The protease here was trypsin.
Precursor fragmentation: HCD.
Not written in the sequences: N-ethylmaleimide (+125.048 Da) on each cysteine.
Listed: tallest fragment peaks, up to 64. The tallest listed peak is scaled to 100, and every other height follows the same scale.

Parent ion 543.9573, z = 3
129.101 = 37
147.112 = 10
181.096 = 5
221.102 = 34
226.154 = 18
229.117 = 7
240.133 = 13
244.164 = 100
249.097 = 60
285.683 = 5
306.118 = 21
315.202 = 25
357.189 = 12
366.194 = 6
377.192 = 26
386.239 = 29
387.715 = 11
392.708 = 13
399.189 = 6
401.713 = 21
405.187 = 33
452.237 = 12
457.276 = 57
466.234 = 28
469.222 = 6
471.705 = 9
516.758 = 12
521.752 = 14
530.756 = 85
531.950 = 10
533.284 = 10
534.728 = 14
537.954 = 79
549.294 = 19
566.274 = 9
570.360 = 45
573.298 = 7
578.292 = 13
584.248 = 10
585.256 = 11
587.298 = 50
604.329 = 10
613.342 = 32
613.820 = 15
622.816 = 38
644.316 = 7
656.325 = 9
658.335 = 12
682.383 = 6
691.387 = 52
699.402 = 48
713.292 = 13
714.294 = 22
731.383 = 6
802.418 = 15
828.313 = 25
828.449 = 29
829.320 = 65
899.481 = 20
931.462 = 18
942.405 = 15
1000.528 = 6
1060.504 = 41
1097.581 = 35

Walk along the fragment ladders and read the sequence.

The precursor's neutral mass is 1628.850 Da, given m/z 543.9573 and charge 3+.

y fragments, read from the C-terminus, starting with one water and one proton (19.018):
y1 147.112: +128.094 = K
y2 244.164: +97.052 = P
y3 315.202: +71.038 = A
y4 386.239: +71.037 = A
y5 457.276: +71.037 = A
y6 570.360: +113.084 = L/I
y7 699.402: +129.042 = E
y8 828.449: +129.047 = E
y9 899.481: +71.032 = A
y10 1000.528: +101.047 = T
y11 1097.581: +97.053 = P
From: last y ion; to: whole peptide (MH+); difference: 532.28 = a stretch that the mass alone does not identify

Reading from the N-terminal end, the b series starts at a proton (1.007):
b2 249.097: +248.090 = a gap consistent with M(+15.99) + T
b3 306.118: +57.021 = G
b4 405.187: +99.069 = V
b5 533.284: +128.097 = K
b7 731.383: +198.099 = a gap consistent with P + T
b8 802.418: +71.035 = A
b9 931.462: +129.044 = E
b10 1060.504: +129.042 = E

Result: [gap 248.090]GVKPTAEELAAAPK, incomplete where a mass is shown. Mass does not tell L from I, so L stands for either.

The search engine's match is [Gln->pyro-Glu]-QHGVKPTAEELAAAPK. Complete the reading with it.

[Gln->pyro-Glu]-QH weighs 248.091, for the gap of 248.090.
Whole peptide: calculated 1628.852 Da, measured 1628.850.

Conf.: 99%
What each peak is:
- y1-H2O, 129.101
- y1, 147.112
- a2, 221.102
- y2-H2O, 226.154
- internal AAP, 240.133
- y2, 244.164
- b2, 249.097
- y6++, 285.683
- b3, 306.118
- y3, 315.202
- b7-H2O++, 357.189
- b7++, 366.194
- a4, 377.192
- y4, 386.239
- b8-H2O++, 392.708
- internal PTAE, 399.189
- b8++, 401.713
- b4, 405.187
- y5, 457.276
- b9++, 466.234
- b10-H2O++, 521.752
- b10++, 530.756
- b5, 533.284
- p-H2O+++, 537.954
- y11++, 549.294
- y6, 570.360
- b11-H2O++, 578.292
- b11++, 587.298
- y12++, 613.342
- b12++, 622.816
- b13++, 658.335
- y7-NH3, 682.383
- y14++, 691.387
- y7, 699.402
- b7, 731.383
- b8, 802.418
- y8, 828.449
- y9, 899.481
- b9, 931.462
- y10, 1000.528
- b10, 1060.504
- y11, 1097.581